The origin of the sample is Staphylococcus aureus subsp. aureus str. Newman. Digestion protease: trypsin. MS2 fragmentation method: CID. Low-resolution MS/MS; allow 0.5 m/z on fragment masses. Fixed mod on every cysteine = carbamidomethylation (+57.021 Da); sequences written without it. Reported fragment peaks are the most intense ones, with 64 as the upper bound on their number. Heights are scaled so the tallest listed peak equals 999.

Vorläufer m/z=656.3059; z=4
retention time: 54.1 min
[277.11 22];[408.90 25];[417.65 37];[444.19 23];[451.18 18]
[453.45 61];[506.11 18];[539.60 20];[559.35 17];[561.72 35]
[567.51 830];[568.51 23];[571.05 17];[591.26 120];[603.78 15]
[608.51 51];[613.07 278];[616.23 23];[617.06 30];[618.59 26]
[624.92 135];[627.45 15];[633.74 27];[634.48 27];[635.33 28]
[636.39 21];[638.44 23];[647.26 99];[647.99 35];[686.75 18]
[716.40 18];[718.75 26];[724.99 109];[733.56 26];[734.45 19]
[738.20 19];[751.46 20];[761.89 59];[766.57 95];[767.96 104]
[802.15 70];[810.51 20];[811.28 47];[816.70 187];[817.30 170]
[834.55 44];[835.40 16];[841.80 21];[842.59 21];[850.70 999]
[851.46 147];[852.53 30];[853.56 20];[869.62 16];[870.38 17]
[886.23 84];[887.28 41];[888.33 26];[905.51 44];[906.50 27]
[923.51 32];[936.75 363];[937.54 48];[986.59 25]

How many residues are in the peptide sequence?
It contains 25 residues.

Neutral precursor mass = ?
In daltons, 2621.194, from (m/z − 1.00728) × 4.

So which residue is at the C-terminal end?
Lysine (K).

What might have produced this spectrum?
SSFENSVTAPAGNQGHGLDKSEFDK, near certain, 99%

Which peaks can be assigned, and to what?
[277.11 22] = ?;[408.90 25] = ?;[417.65 37] = ?;[444.19 23] = ?;[451.18 18] = ?
[453.45 61] = ?;[506.11 18] = ?;[539.60 20] = ?;[559.35 17] = ?;[561.72 35] = ?
[567.51 830] = y(16)^3;[568.51 23] = ?;[571.05 17] = ?;[591.26 120] = y(17)^3;[603.78 15] = ?
[608.51 51] = ?;[613.07 278] = ?;[616.23 23] = ?;[617.06 30] = ?;[618.59 26] = ?
[624.92 135] = y(18)^3;[627.45 15] = ?;[633.74 27] = ?;[634.48 27] = ?;[635.33 28] = ?
[636.39 21] = ?;[638.44 23] = ?;[647.26 99] = ?;[647.99 35] = ?;[686.75 18] = ?
[716.40 18] = ?;[718.75 26] = ?;[724.99 109] = ?;[733.56 26] = ?;[734.45 19] = ?
[738.20 19] = ?;[751.46 20] = ?;[761.89 59] = ?;[766.57 95] = y(14)^2;[767.96 104] = y(22)^3
[802.15 70] = y(15)^2;[810.51 20] = ?;[811.28 47] = ?;[816.70 187] = y(23)^3;[817.30 170] = ?
[834.55 44] = ?;[835.40 16] = ?;[841.80 21] = ?;[842.59 21] = ?;[850.70 999] = y(16)^2
[851.46 147] = ?;[852.53 30] = ?;[853.56 20] = ?;[869.62 16] = ?;[870.38 17] = ?
[886.23 84] = y(17)^2;[887.28 41] = ?;[888.33 26] = ?;[905.51 44] = ?;[906.50 27] = ?
[923.51 32] = b(9);[936.75 363] = y(18)^2;[937.54 48] = ?;[986.59 25] = ?

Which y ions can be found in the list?
y14, y15, y16, y17, y18, y22 and y23.

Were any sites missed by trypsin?
1 missed, following K20.